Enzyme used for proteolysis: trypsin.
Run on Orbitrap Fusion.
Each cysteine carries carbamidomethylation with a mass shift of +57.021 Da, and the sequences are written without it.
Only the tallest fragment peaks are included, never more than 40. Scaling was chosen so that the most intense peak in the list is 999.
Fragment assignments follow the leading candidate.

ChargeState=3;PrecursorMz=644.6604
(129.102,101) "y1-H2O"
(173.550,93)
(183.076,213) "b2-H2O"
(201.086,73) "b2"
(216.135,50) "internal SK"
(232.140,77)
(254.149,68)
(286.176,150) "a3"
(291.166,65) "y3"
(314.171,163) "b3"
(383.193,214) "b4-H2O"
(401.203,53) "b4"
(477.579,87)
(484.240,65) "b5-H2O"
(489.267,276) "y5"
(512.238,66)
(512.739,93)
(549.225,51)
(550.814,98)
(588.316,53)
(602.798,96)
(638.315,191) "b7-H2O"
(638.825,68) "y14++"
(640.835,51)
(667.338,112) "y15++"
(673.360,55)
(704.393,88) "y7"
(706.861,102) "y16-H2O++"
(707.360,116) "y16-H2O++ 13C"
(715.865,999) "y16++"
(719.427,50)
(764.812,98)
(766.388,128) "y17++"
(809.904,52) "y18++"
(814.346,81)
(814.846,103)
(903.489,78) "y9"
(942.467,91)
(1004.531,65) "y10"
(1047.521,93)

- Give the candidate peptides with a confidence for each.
  [Acetyl]-SALSTPGGGGTTAQSKPTSGK
Assignment confidence: near certain

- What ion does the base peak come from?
  At m/z 715.865 the ion is y16++, which denotes the last 16 residues (PGGGGTTAQSKPTSGK), charge 2+.

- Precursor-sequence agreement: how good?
  -0.1 ppm, based on a calculated m/z of 644.6605.

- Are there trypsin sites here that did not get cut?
  There are none.

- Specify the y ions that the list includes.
  y3, y5, y7, y9, y10, y14, y15, y16, y17 and y18.